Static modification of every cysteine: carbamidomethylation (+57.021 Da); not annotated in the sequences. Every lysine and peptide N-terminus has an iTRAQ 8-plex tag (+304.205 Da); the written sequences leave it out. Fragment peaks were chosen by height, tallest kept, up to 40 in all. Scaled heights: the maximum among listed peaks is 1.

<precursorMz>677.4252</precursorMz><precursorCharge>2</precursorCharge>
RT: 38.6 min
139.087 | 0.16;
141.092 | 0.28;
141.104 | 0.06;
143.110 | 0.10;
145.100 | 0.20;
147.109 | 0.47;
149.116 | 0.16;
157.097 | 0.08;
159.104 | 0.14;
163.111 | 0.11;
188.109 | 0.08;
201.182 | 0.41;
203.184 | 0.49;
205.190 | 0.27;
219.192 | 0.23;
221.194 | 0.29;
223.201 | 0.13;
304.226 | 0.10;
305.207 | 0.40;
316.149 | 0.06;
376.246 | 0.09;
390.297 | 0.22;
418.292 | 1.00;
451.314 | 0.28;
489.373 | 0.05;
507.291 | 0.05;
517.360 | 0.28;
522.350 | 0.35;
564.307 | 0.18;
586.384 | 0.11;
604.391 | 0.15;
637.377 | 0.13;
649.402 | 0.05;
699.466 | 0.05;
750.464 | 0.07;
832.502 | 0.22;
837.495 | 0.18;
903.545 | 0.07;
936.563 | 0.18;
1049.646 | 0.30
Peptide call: IVSLDAK (99%)
Modified residues: only the fixed ones | Precursor error: -9.6 ppm | Explained intensity: 46% | Bonds covered: 6 of 6 | Source protein: Bifunctional glutamate/proline--tRNA ligase (EPRS1, A0A452FIH7) | Protein positions: 594-600 | Organism: Capra hircus | Stretches of unproven order: none
Peak identities:
mz,ion
451.314,y1 +K
522.350,y2 +A
637.377,y3 +D
750.464,y4 +L
837.495,y5 +S
936.563,y6 +V
418.292,b1 +I
517.360,b2 +V
604.391,b3 +S
832.502,b5 +LD
903.545,b6 +A
586.384,b3-H2O
699.466,b4-H2O
390.297,a1
489.373,a2
316.149,int SLD
305.207,whole tag

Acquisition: This sample is of Capra hircus origin. Sample conditions: strain: Anhui white goat; material: ovary; itraq mix: prepubertal and pubertal ovaries. The peptides come from proteins digested with trypsin. Run on Q Exactive HF.